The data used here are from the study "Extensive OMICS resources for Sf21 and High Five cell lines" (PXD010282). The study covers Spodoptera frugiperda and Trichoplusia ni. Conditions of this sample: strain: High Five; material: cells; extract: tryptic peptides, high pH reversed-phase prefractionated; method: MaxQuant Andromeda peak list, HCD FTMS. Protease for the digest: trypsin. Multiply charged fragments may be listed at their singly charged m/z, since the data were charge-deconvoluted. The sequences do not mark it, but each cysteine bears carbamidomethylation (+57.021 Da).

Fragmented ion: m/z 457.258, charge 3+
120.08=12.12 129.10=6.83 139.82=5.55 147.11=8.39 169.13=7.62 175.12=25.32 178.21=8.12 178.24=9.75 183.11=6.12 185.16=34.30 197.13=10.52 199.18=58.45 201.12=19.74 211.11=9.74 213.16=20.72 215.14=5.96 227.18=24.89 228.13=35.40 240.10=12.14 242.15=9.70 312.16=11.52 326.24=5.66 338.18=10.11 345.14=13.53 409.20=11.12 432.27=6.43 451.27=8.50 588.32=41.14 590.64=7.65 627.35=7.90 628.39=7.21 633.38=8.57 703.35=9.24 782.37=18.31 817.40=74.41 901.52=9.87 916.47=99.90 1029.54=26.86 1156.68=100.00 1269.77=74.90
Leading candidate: VQLIVNDHLYR
Confidence in the match: near certain
Alternatives: none
Monoisotopic mass: 1368.7514 Da | Matched intensity: 57% | Backbone bonds with an ion: 9 of 10 | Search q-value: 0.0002 | From protein: 1,4-alpha-glucan branching enzyme (LOC113508887, A0A7E5X3P3) | Organism: Trichoplusia ni | Observed mass: 1368.752 Da | Residues the ladder does not order: V1-Q2
Annotation: y1 (175.12), IV-CO internal (185.16), LI-CO internal (199.18), b2-NH3 (211.11), IV internal (213.16), LI internal (227.18), b2 (228.13), QL internal (242.15), y2 (338.18), y6^2 (409.20), y3 (451.27), y4 (588.32), y5 (703.35), y6 (817.40), y7 (916.47), y8 (1029.54)